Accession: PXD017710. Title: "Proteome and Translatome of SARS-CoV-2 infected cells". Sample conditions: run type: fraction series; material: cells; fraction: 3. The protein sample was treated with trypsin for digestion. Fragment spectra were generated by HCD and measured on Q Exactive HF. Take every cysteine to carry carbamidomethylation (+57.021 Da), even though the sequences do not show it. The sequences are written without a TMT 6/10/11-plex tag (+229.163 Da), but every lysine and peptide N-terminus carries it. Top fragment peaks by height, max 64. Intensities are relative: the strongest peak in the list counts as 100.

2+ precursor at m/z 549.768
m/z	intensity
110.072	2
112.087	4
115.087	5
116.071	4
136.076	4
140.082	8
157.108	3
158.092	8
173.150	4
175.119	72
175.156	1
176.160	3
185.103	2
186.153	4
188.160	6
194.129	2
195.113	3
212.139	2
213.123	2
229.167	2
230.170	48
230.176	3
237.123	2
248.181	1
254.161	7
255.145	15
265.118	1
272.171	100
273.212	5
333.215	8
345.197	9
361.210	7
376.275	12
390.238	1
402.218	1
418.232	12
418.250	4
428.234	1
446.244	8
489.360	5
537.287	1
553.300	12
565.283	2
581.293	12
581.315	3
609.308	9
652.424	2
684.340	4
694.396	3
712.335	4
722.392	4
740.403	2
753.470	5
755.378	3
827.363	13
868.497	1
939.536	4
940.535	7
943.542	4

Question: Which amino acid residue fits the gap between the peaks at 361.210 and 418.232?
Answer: Gap: 57.022 | Match: glycine (G) | Residue mass: 57.021

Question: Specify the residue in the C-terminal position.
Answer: R = arginine.

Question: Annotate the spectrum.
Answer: {"175.12": "y1", "272.17": "y2", "361.21": "b1", "418.23": "b2", "581.29": "b3", "712.34": "b4", "827.36": "b5", "157.11": "y1-H2O", "158.09": "y1-NH3", "254.16": "y2-H2O", "255.15": "y2-NH3", "333.22": "a1", "390.24": "a2", "553.30": "a3", "684.34": "a4", "112.09": "imm(R-NH3)", "136.08": "imm(Y)", "230.17": "tag ion"}

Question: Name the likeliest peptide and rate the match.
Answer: {"MGYMDPR": "confident"}

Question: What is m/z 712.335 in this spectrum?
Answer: That's b4 at m/z 712.335, in other words the first 4 residues (MGYM), charge 1+.

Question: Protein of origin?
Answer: Splicing factor, proline- and glutamine-rich (SFPQ, P23246), residues 600 to 606.